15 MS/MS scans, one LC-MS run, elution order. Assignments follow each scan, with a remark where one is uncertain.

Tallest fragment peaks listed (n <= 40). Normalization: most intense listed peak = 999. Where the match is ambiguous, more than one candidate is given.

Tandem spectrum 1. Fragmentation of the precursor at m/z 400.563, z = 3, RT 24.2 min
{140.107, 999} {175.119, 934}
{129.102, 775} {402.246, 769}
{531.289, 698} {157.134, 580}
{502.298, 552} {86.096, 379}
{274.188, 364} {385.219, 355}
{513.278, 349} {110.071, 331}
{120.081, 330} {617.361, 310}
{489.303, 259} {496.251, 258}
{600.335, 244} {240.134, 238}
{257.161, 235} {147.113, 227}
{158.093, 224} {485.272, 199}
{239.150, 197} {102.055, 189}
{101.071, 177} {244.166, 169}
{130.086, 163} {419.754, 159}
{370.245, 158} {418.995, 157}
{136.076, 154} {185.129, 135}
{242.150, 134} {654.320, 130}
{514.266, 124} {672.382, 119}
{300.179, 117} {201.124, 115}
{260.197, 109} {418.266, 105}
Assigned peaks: y1 +R at 175.119 | y2 +V at 274.188 | y3 +Q at 402.246 | y4 +E at 531.289 | b2 +KQ at 257.161 | b3 +L at 370.245 | b4 +D at 485.272 | y1-NH3 at 158.093 | y3-NH3 at 385.219 | y4-H2O at 513.278 | y4-NH3 at 514.266 | b2-H2O at 239.150 | b2-NH3 at 240.134 | b2-H2O^2+ at 120.081 | internal QL at 242.150 | L/I immonium at 86.096 | Q immonium at 101.071 | E immonium at 102.055
Top hit: KQLDK(+56.03)EQVR (90%)

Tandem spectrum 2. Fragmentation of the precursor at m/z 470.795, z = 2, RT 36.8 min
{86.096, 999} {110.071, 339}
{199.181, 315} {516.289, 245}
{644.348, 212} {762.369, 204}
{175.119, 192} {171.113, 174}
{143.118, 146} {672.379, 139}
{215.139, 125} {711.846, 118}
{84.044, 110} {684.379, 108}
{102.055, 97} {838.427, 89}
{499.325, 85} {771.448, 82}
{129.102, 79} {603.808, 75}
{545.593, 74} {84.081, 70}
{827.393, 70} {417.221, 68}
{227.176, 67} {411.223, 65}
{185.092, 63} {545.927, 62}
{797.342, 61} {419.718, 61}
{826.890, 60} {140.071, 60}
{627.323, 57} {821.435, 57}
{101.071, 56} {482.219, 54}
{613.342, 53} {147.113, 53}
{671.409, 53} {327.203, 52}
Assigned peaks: y1 +K at 147.113 | y4 +PAK(+56.03) at 499.325 | y6 +AT at 671.409 | b2 +VA at 171.113 | y1-H2O at 129.102 | y6-H2O^2+ at 327.203 | a2 at 143.118 | K-NH3 immonium at 84.081
Top hit: VAVATPAK(+56.03)K (40%)

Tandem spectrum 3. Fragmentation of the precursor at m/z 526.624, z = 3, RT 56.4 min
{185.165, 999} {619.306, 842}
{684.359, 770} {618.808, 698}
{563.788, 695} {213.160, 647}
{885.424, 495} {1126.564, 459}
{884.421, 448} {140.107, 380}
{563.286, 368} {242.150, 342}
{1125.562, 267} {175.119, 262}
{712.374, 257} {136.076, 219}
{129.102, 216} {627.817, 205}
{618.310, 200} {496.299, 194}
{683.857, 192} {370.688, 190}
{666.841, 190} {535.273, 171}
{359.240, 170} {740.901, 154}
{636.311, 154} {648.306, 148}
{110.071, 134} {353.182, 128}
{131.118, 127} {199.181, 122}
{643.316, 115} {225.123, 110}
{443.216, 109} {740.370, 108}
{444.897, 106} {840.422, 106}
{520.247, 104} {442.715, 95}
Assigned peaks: -
Top hit: no peptide assigned

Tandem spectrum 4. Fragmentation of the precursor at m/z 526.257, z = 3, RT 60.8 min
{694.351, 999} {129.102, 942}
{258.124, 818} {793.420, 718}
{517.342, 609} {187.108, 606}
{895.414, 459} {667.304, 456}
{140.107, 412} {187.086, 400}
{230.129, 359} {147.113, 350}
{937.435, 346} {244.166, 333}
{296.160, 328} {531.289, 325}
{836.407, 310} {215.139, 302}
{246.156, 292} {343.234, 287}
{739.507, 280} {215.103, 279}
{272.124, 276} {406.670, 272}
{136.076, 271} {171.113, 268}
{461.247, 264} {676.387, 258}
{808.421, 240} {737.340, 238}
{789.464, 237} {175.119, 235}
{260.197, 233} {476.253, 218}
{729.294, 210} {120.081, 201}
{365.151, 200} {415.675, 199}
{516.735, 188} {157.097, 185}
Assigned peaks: -
Top hit: unidentified

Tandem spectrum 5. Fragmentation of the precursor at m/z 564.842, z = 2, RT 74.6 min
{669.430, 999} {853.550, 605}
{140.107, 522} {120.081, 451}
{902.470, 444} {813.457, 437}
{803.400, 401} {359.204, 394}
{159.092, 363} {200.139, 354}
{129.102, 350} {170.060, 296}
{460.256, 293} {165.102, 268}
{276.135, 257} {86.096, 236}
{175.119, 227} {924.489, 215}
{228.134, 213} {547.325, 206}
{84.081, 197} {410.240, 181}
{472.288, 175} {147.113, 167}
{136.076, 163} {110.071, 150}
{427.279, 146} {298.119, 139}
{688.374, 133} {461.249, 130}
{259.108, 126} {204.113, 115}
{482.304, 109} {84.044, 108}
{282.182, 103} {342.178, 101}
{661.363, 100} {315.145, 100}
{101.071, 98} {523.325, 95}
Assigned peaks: y1 +K at 147.113 | y5 at 669.430 | y6 +K(+56.03) at 853.550 | y6^2+ at 427.279 | b2 +FQ at 276.135 | b3 +K(+56.03) at 460.256 | y1-H2O at 129.102 | b2-NH3 at 259.108 | internal QK(+56.03)P at 410.240 | internal PK(+56.03)QL at 523.325 | Q-NH3 immonium at 84.044 | K-NH3 immonium at 84.081 | L/I immonium at 86.096 | Q immonium at 101.071 | F immonium at 120.081
Top hit: FQK(+56.03)PK(+56.03)QLK (40%)

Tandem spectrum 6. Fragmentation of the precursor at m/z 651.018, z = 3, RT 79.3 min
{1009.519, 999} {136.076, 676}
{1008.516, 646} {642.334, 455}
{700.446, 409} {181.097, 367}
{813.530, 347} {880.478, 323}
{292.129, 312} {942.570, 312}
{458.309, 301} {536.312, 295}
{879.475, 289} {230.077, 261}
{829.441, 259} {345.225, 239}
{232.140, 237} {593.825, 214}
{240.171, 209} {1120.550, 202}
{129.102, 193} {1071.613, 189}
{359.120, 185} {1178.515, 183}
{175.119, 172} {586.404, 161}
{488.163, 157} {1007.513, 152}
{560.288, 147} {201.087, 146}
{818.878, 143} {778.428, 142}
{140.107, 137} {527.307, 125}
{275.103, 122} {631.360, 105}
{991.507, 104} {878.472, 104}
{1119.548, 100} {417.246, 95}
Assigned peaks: -
Top hit: unidentified

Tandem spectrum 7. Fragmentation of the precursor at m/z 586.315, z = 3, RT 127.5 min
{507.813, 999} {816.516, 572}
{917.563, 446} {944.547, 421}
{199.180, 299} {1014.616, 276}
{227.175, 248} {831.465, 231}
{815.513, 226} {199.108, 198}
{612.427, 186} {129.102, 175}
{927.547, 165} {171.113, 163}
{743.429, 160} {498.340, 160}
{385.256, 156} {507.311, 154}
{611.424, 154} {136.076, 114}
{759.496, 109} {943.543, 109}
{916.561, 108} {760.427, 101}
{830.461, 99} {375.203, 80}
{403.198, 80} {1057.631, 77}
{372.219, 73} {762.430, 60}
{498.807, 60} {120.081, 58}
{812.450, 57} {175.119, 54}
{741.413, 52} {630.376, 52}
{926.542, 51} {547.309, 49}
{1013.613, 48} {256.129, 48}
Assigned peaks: b6 at 741.413 | b7 +A at 812.450 | b2-H2O^2+ at 120.081
Top hit: KQELLEALTK(+56.03)HFQD via the M+1 peak (40%)

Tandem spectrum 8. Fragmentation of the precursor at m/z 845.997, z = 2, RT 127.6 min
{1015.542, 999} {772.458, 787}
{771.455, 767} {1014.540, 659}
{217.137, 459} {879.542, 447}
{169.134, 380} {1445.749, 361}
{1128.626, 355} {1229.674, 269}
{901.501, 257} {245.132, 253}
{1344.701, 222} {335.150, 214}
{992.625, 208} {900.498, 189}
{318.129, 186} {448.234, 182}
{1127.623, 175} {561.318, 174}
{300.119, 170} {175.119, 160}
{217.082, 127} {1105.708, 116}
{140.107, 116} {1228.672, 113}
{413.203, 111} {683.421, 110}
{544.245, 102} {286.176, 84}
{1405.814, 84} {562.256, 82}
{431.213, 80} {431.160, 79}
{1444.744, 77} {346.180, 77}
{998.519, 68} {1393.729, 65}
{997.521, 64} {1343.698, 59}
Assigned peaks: y1 +R at 175.119 | y6 at 683.421 | y8 +PV at 879.542 | y9 +L at 992.625 | y10 +I at 1105.708 | y13 +DGQ at 1405.814 | b2 +TK(+56.03) at 286.176
Top hit: TK(+56.03)DGQILPVPNVVVR (40%)

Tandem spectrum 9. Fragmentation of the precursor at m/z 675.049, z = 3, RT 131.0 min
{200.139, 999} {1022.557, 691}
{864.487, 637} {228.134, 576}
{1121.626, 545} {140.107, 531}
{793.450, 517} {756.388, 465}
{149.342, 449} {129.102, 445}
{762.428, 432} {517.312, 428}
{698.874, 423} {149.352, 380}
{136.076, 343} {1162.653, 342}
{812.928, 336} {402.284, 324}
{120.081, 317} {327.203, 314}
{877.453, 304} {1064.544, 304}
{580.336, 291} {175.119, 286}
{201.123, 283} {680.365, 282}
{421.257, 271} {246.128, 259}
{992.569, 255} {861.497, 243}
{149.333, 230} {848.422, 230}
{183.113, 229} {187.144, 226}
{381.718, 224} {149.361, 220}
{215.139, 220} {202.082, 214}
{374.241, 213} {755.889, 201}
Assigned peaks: y6 at 680.365 | y7 +L at 793.450 | y8 +A at 864.487 | y10 +NK(+56.03) at 1162.653 | b3 +VHK(+56.03) at 421.257 | b6 +INN at 762.428 | b6^2+ at 381.718 | b7 +V at 861.497 | b9^2+ +NK(+56.03) at 580.336 | y1-H2O at 129.102 | y4-NH3^2+ at 201.123 | b4-NH3 at 517.312 | F immonium at 120.081
Top hit: VHK(+56.03)INNVNK(+56.03)ALDFIASK (40%)

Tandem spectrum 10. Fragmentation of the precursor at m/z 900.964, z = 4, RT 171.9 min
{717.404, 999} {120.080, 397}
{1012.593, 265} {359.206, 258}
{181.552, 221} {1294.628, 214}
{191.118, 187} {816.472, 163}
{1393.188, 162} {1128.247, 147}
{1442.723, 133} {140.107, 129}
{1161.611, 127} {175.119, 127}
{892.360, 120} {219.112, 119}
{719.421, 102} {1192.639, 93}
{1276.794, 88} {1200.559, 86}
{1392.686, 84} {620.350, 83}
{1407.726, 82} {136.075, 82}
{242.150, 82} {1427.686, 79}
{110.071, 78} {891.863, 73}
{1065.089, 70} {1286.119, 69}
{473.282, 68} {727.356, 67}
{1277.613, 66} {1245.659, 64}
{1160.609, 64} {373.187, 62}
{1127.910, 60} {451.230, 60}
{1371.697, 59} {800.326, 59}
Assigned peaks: y1 +R at 175.119 | y4 +QLG at 473.282 | y5 +F at 620.350 | y6 +P at 717.404 | y6^2+ at 359.206 | y7 +V at 816.472 | y9 +PV at 1012.593 | y12 +EDD at 1371.697 | y13 +A at 1442.723 | y19^2+ at 1065.089 | y29^3+ at 1127.910 | b2 +FA at 219.112 | b22^2+ at 1294.628 | b24^2+ +PV at 1392.686 | b22-NH3^2+ at 1286.119 | a2 at 191.118 | internal QL at 242.150 | internal PFQ at 373.187 | internal LHAE at 451.230 | H immonium at 110.071 | F immonium at 120.080 | y29^3+ M+1 at 1128.247 | b24^2+ M+1 at 1393.188
Top hit: FANDENVK(+56.03)HISC(+57.02)PLLILHAEDDPVVPFQLGR via the M+1 peak (40%)

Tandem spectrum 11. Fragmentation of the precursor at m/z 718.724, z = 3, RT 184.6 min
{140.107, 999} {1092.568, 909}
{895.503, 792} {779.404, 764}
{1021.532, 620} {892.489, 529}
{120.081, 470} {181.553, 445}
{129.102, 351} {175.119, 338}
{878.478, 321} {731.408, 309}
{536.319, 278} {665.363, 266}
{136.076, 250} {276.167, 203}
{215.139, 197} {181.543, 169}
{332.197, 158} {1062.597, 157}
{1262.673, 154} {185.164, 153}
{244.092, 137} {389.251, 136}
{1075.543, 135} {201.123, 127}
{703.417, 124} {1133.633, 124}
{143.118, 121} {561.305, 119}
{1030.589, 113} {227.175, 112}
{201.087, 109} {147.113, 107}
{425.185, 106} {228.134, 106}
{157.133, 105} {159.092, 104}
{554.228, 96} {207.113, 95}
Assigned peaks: y1 +R at 175.119 | y3 +LT at 389.251 | y4 +F at 536.319 | y5 +E at 665.363 | y6 +N at 779.404 | y7 +L at 892.489 | y8 +E at 1021.532 | y9 +A at 1092.568 | b5 at 561.305 | b7 +GI at 731.408 | b8 +F at 878.478 | b9 +K(+56.03) at 1062.597 | b10 +A at 1133.633 | b11 +E at 1262.673 | y9-NH3 at 1075.543 | a7 at 703.417 | internal AE at 201.087 | internal LT at 215.139 | internal LN at 228.134 | internal NE at 244.092 | internal FK(+56.03) at 332.197 | F immonium at 120.081
Top hit: KFVADGIFK(+56.03)AELNEFLTR (90%)

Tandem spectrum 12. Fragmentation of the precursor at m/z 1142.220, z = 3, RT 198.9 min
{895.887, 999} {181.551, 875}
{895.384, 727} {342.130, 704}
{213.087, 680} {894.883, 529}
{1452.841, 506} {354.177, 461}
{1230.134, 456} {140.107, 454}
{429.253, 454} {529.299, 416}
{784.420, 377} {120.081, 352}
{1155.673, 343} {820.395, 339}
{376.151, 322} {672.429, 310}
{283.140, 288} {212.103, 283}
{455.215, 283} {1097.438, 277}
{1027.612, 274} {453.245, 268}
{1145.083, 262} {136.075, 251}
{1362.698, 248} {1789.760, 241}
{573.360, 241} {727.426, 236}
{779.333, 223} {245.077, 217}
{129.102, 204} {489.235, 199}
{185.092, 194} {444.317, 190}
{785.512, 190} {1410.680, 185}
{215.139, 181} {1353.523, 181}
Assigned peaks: y3 +K(+56.03)LK at 444.317 | y4 +E at 573.360 | y5 +V at 672.429 | y6 +I at 785.512 | y8 +NQ at 1027.612 | y9 +Q at 1155.673 | y12 +PSI at 1452.841 | y1-H2O at 129.102 | F immonium at 120.081 | Y immonium at 136.075
Top hit: FMNSGQTC(+57.02)VAPDYILC(+57.02)DPSIQNQIVEK(+56.03)LK (25%) / FMNSGQTC(+57.02)VAPDYILC(+57.02)DPSIQNQIVEKLK(+56.03) (10%)

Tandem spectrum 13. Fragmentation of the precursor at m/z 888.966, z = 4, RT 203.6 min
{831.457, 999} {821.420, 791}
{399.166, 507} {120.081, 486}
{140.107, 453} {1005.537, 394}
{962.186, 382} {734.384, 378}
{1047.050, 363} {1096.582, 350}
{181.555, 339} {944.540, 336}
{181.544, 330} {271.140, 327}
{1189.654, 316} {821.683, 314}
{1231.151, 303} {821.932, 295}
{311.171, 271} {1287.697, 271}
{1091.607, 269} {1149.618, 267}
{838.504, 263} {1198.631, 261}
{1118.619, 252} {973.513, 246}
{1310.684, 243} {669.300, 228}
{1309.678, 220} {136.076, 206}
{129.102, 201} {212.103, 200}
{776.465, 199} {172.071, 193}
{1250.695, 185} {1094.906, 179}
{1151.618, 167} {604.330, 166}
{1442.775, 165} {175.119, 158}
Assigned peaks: y5 at 604.330 | y8 +GAV at 831.457 | y9 +L at 944.540 | y10 +F at 1091.607 | y12 +SM at 1309.678 | b3 +VGN at 271.140 | b6 +PWD at 669.300 | a2 at 129.102 | internal PNV at 311.171 | internal PWD at 399.166 | F immonium at 120.081 | Y immonium at 136.076 | y12 M+1 at 1310.684
Top hit: VGNPWDPNVLYGPLHTK(+56.03)QAVSMFLGAVEEAKK via the M+1 peak (35%)

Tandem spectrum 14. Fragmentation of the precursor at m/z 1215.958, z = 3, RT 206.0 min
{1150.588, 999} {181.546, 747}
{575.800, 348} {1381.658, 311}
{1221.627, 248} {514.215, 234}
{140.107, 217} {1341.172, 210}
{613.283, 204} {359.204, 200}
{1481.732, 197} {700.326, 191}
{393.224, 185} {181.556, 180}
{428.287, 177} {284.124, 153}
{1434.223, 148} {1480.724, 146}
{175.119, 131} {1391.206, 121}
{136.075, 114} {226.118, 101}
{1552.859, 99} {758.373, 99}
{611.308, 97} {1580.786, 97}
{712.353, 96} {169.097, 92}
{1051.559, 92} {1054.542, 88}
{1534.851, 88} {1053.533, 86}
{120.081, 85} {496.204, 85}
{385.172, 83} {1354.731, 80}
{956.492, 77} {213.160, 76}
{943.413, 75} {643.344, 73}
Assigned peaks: y1 +R at 175.119 | y3 +FA at 393.224 | y8 at 956.492 | y9 +P at 1053.533 | y10 +P at 1150.588 | y10^2+ at 575.800 | y11 +A at 1221.627 | y12 +C(+57.02) at 1381.658 | y13 +V at 1480.724 | b15 at 1552.859 | b15-H2O at 1534.851 | internal PA at 169.097 | internal PAD at 284.124 | internal PADT at 385.172 | internal PADTE at 514.215 | internal PADTEV at 613.283 | internal PPTAYI at 643.344 | F immonium at 120.081 | Y immonium at 136.075 | y9 M+1 at 1054.542 | y13 M+1 at 1481.732
Top hit: QSLGELIGTLN(+0.98)AAK(+56.03)VPADTEVVC(+57.02)APPTAYIDFAR via the M+1 peak (35%)

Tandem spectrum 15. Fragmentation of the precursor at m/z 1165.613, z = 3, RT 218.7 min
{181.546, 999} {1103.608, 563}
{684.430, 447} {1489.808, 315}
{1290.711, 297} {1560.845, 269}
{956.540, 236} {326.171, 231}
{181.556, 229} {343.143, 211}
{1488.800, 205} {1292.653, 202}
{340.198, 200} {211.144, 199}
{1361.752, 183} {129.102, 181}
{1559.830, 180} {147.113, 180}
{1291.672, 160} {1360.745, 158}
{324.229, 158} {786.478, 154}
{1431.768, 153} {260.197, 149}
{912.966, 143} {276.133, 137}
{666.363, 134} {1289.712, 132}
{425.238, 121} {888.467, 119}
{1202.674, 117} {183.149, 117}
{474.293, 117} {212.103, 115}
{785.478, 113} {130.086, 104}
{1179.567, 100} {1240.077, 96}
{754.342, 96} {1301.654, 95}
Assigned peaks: y1 +K at 147.113 | y2 +I at 260.197 | y4 +DV at 474.293 | y6 +PL at 684.430 | y7 +T at 785.478 | y9 +GN at 956.540 | y10 +F at 1103.608 | y11 +V at 1202.674 | y12 +S at 1289.712 | y13 +A at 1360.745 | y14 +A at 1431.768 | y15 +G at 1488.800 | y16 +A at 1559.830 | y1-H2O at 129.102 | y1-NH3 at 130.086 | internal FGA at 276.133 | internal PLI at 324.229 | internal PLD at 326.171 | internal PMN at 343.143 | internal PLDV at 425.238 | internal PMNPLI at 666.363 | y13 M+1 at 1361.752 | y15 M+1 at 1489.808 | y16 M+1 at 1560.845
Top hit: DNPNK(+56.03)PMNPLITGVFGAIAGAASVFGNTPLDVIK (40%)

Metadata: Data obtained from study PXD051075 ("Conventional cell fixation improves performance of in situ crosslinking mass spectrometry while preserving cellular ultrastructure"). Organisms in this study: Escherichia coli and Homo sapiens. The protein sample was treated with trypsin for digestion. Spectra from Orbitrap Eclipse, fragmentation method HCD.